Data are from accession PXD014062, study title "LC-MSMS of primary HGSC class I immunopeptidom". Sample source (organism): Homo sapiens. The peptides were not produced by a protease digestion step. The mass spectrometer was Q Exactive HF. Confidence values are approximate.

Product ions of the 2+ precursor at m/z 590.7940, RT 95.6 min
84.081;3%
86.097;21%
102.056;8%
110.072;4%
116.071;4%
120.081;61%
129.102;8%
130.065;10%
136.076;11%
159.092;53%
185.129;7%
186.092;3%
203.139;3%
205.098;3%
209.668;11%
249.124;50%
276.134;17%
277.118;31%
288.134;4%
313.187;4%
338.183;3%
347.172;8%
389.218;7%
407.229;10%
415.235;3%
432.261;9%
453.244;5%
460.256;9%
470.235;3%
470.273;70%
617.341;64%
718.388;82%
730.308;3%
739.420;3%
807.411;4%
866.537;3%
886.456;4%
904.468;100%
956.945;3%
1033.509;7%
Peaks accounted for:
- y1 +P, 116.071
- y4 +PTR, 470.273
- y5 +F, 617.341
- y6 +T, 718.388
- y7 +W, 904.468
- y8 +E, 1033.509
- b2 +FE, 277.118
- y4-NH3, 453.244
- y7-H2O, 886.456
- a2, 249.124
- int. WT, 288.134
- imm(E), 102.056
- imm(F), 120.081
- imm(W), 159.092
Interpretation: FEWTFPTRP - almost certain
Calculated mass: 1179.5713 Da
Precursor mass error: +1.8 ppm
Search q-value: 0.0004
Protein match: 182 kDa tankyrase-1-binding protein (TNKS1BP1, Q9C0C2)
Protein positions: 476-484
Precursor neutral mass: 1179.573 Da
Residues whose order the peaks leave open: P6-R8